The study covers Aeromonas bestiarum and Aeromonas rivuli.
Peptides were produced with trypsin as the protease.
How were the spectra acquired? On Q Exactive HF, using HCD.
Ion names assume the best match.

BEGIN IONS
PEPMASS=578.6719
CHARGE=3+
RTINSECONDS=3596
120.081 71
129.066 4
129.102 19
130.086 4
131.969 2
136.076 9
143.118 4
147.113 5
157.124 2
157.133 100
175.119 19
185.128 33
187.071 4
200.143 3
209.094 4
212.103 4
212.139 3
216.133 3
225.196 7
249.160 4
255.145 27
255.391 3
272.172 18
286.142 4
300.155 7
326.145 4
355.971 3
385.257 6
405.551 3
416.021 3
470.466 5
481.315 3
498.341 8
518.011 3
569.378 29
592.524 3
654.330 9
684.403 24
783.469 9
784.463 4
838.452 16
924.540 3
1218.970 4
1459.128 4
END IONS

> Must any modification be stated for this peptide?
No modifications to list.

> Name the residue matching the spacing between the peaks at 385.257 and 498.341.
The step is 113.084; leucine or isoleucine (L/I) has residue mass 113.084 and matches it.

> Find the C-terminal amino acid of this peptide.
Arginine (R)

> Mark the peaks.
175.12	y1
272.17	y2
385.26	y3
498.34	y4
569.38	y5
684.40	y6
783.47	y7
185.13	b2
838.45	b8
255.15	y2-NH3
481.32	y4-NH3
157.13	a2
187.07	int. DA
212.10	int. PN
286.14	int. VDA
300.16	int. DAI
326.15	int. PNN

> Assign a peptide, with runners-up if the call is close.
#1 ALATRPNNIVDAIIPR [very strong]